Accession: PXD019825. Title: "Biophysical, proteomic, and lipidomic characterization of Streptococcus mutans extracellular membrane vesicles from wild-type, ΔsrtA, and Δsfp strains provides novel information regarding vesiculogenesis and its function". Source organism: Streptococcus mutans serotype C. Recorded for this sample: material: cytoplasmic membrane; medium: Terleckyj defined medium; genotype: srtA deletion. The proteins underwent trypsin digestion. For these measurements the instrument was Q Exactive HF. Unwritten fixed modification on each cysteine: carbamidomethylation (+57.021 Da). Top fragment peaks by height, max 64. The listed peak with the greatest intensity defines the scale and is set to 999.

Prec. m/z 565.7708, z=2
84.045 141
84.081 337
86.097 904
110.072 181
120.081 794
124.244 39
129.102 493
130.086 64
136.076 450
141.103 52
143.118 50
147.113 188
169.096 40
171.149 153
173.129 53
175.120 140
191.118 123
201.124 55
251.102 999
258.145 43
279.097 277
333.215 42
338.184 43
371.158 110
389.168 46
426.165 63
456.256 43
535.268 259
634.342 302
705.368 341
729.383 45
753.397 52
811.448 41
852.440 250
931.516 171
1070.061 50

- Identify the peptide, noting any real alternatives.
  * DYFAVSDSVK	0.99

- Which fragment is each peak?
  84.081 immonium K-NH3, 120.081 immonium F, 129.102 y1-H2O, 130.086 y1-NH3, 136.076 immonium Y, 147.113 y1, 251.102 a2, 258.145 int AVS, 279.097 b2, 333.215 y3, 389.168 int VSDS, 426.165 b3, 535.268 y5, 634.342 y6, 705.368 y7, 852.440 y8

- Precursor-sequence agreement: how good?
  The computed m/z is 565.7719; the error is therefore -1.9 ppm.

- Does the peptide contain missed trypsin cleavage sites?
  The peptide contains none.

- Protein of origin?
  Metal ABC transporter substrate-binding lipoprotein SloC (sloC, Q9KIJ3), residues 111 to 120.

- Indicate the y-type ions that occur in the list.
  y1, y3, y5, y6, y7 and y8.